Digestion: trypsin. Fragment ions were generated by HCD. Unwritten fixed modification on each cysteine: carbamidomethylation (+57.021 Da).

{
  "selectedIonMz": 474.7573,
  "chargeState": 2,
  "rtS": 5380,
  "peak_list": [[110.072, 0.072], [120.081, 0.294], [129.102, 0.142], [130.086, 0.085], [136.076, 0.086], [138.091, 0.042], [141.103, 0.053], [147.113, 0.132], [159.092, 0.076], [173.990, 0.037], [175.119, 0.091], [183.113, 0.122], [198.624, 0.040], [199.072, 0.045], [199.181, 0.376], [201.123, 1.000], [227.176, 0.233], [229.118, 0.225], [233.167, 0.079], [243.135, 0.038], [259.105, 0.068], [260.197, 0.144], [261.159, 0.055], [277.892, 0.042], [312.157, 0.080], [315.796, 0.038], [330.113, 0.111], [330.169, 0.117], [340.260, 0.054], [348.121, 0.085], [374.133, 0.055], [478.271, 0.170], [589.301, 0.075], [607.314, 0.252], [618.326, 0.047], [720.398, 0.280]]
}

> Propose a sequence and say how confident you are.
DLIESMLK
Match probability: 0.99

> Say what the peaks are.
129.102 (y1-18) | 130.086 (y1-17) | 147.113 (y1) | 199.181 (LI-28 internal) | 201.123 (a2) | 227.176 (LI internal) | 229.118 (b2) | 243.135 (IE internal) | 260.197 (y2) | 312.157 (IES-18 internal) | 330.113 (ESM-18 internal) | 330.169 (IES internal) | 348.121 (ESM internal) | 478.271 (y4) | 589.301 (y5-18) | 607.314 (y5) | 720.398 (y6)

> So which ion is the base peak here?
At m/z 201.123: a2, corresponding to the first 2 residues (DL), charge 1+, minus CO.

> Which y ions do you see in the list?
y1, y2, y4, y5 and y6.

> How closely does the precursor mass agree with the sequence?
+0.3 ppm, based on a calculated m/z of 474.7572.